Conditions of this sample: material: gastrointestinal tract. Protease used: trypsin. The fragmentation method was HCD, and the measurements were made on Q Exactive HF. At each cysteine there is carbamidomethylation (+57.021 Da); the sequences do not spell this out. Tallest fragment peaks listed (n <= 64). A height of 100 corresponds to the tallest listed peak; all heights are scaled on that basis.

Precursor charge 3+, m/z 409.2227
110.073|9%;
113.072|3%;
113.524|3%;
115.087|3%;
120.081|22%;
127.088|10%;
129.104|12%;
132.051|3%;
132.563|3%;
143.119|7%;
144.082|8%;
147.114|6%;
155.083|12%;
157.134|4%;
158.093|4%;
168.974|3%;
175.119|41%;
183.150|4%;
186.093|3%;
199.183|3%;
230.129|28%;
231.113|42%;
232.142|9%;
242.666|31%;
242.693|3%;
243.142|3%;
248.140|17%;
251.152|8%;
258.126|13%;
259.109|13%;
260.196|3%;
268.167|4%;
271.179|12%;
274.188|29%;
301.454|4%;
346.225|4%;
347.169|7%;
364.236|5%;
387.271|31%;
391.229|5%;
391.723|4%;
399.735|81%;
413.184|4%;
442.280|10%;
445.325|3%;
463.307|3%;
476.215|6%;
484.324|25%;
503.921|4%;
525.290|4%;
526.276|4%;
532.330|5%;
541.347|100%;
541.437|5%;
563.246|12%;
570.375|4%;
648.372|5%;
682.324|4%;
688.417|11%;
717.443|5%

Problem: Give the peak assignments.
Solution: 110.073: imm. H, 158.093: y1-NH3+, 175.119: y1+, 232.142: y2+, 251.152: b2+, 346.225: b3-H2O+, 347.169: y3+, 364.236: b3+, 463.307: b4+, 476.215: y4+, 526.276: b10++, 532.330: b5-H2O+, 563.246: y5+

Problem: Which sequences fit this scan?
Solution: HLIVSLSEDGR (99%)

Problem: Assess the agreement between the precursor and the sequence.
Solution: The calculated m/z comes out at 409.2227, for an error of 0.0 ppm.

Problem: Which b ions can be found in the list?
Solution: b2, b3, b4 and b10.

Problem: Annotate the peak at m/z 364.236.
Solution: m/z 364.236 is b3+: the first 3 residues (HLI), charge 1+.

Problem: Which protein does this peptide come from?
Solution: Lysosomal alpha-glucosidase isoform X1 (gaa2, A0A8M3AXU8), residues 857 to 867.